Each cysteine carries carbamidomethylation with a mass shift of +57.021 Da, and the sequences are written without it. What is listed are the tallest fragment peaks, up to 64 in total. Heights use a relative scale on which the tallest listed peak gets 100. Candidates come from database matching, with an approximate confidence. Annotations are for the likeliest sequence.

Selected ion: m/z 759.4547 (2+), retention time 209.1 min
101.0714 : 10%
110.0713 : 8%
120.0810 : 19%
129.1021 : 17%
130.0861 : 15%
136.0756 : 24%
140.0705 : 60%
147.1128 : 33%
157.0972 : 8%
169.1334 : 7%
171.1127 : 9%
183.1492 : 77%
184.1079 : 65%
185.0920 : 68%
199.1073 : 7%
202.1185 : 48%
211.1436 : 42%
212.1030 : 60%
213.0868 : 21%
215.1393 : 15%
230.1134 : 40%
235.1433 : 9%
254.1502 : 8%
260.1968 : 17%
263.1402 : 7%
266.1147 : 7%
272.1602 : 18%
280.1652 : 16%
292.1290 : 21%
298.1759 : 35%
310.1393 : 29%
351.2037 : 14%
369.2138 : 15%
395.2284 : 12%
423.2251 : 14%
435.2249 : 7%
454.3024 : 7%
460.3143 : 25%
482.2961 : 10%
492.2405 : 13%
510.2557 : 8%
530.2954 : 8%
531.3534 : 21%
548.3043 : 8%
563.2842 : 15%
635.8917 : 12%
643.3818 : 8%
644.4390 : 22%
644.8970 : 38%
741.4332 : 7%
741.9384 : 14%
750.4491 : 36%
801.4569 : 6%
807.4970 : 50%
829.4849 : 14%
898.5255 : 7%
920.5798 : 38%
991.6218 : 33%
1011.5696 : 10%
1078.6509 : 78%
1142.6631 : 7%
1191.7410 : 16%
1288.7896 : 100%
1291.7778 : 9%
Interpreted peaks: 147.1128 y1 +K; 260.1968 y2 +I; 460.3143 y4 +SL; 531.3534 y5 +A; 644.4390 y6 +L; 807.4970 y7 +Y; 920.5798 y8 +L; 991.6218 y9 +A; 1078.6509 y10 +S; 1191.7410 y11 +L; 1288.7896 y12 +P; 644.8970 y12++; 230.1134 b2 +QT; 129.1021 y1-H2O; 130.0861 y1-NH3; 635.8917 y12-H2O++; 212.1030 b2-H2O; 213.0868 b2-NH3; 310.1393 b3-NH3; 423.2251 b4-NH3; 510.2557 b5-NH3; 101.0714 a1; 202.1185 a2; 750.4491 precursor-H2O++; 171.1127 internal-TP-CO; 183.1492 internal-PL-CO; 199.1073 internal-TP; 211.1436 internal-PL; 254.1502 internal-LSA-H2O; 272.1602 internal-LSA; 280.1652 internal-PLS-H2O; 298.1759 internal-PLS; 369.2138 internal-PLSA; 435.2249 internal-SALY; 482.2961 internal-PLSAL; 136.0756 imm Y
First choice: QTPLSALYLASLIK
ID confidence: 0.99
Modified residues: none; Molecular formula: C71H120N16O20; Theoretical neutral mass: 1516.8865 Da; Matched intensity: 70%; Bond coverage: 11 of 13; Protein match: Aldehyde dehydrogenase X, mitochondrial (ALDH1B1, P30837); Stretches of unproven order: Q1-T2, S11-L12

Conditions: The sample originates from Homo sapiens. Sample conditions: method: Q Exactive, LC-MS/MS. Fragmentation mode: HCD.